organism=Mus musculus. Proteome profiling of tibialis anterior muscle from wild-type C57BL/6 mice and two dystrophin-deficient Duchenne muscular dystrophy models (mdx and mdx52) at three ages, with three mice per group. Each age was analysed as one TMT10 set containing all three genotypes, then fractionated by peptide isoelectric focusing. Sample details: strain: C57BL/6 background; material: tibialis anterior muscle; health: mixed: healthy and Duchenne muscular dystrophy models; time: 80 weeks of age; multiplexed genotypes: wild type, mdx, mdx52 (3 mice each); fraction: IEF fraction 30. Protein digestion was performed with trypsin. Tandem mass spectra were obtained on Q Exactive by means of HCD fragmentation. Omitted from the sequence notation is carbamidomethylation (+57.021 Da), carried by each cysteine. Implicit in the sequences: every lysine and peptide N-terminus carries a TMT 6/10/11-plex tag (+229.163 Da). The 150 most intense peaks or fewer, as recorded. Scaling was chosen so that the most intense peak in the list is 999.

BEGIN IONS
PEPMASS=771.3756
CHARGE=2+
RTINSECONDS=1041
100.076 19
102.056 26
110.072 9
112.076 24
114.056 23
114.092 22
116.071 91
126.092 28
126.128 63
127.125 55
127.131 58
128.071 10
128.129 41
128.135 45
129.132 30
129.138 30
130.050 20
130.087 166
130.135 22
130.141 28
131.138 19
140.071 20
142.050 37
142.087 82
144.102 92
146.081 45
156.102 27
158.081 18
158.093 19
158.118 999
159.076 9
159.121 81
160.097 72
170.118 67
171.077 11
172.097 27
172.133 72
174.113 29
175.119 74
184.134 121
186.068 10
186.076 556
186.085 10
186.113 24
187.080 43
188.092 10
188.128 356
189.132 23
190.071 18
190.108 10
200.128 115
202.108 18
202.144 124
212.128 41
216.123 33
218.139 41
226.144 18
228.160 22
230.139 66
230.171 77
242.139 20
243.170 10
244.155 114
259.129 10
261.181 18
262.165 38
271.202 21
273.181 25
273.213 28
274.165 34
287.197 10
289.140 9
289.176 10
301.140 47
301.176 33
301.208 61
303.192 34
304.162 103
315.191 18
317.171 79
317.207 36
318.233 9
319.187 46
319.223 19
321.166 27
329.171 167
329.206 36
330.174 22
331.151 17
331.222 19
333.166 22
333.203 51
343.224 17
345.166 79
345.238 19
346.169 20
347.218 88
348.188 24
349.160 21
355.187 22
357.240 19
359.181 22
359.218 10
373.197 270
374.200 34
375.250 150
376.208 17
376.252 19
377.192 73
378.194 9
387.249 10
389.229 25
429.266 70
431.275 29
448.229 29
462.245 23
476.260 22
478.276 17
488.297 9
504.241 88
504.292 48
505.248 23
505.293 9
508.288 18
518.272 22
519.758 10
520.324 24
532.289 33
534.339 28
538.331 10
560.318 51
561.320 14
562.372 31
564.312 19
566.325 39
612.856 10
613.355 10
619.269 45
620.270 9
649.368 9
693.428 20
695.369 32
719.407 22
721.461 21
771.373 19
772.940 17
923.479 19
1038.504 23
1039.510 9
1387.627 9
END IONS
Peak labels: 175.12 -> y1 | 304.16 -> y2 | 504.24 -> y4 | 619.27 -> y5 | 301.21 -> b1 | 429.27 -> b2 | 566.33 -> b3 | 695.37 -> b4 | 923.48 -> b6 | 462.25 -> b6++ | 1038.50 -> b7 | 519.76 -> b7++ | 158.09 -> y1-NH3 | 273.21 -> a1 | 538.33 -> a3 | 771.37 -> p++ | 102.06 -> Imm-E | 110.07 -> Imm-H | 230.17 -> whole tag | 126.13 -> tag reporter | 127.13 -> tag reporter | 127.13 -> tag reporter | 128.13 -> tag reporter | 128.14 -> tag reporter | 129.13 -> tag reporter | 129.14 -> tag reporter | 130.14 -> tag reporter | 130.14 -> tag reporter | 131.14 -> tag reporter | 505.25 -> y4 13C | 620.27 -> y5 13C | 1039.51 -> b7 13C
Matches:
#1 AQHELDDAEER (90%)
PTMs: only the fixed ones; Theoretical neutral mass: 1540.7321 Da; Explained intensity: 16%; Cleavages seen: 8 of 10